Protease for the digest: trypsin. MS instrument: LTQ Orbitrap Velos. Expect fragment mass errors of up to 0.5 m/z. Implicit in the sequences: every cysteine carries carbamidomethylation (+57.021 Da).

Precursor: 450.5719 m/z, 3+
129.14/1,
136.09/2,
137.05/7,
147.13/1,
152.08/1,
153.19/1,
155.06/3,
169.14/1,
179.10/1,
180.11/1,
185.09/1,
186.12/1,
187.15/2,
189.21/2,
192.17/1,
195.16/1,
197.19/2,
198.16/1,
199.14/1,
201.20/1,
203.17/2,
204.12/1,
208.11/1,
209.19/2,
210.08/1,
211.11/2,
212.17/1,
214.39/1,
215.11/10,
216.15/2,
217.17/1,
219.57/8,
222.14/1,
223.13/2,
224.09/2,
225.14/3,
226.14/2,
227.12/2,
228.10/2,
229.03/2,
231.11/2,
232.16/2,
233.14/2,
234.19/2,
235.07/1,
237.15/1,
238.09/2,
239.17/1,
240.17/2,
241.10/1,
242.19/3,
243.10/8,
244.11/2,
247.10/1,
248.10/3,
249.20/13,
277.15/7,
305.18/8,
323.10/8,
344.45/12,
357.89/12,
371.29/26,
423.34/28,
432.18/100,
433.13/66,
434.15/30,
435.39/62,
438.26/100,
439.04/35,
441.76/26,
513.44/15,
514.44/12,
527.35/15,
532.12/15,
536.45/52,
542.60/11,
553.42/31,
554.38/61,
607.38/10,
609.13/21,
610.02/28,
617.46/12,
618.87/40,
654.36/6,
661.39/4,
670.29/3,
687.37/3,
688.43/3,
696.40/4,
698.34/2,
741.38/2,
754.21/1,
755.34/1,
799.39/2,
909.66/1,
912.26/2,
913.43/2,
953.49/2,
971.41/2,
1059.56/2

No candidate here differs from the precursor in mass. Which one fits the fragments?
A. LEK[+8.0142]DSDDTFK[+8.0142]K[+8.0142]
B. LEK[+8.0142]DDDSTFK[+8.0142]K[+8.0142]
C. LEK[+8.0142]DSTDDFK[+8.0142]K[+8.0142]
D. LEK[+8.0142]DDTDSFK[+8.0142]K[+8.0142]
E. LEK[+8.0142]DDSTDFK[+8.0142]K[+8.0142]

LEK[+8.0142]DDSTDFK[+8.0142]K[+8.0142], choice E.

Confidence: 0.99
Peak assignments: {"155.06": "y(1)+", "438.26": "y(3)+", "219.57": "y(3)++", "553.42": "y(4)+", "277.15": "y(4)++", "654.36": "y(5)+", "741.38": "y(6)+", "371.29": "y(6)++", "554.38": "y(9)++", "618.87": "y(10)++", "243.10": "b(2)+", "609.13": "b(5)+", "305.18": "b(5)++", "696.40": "b(6)+", "912.26": "b(8)+", "137.05": "y(1)-H2O+", "610.02": "y(10)-H2O++", "225.14": "b(2)-H2O+", "215.11": "a(2)+", "913.43": "b(8)+ M+1"}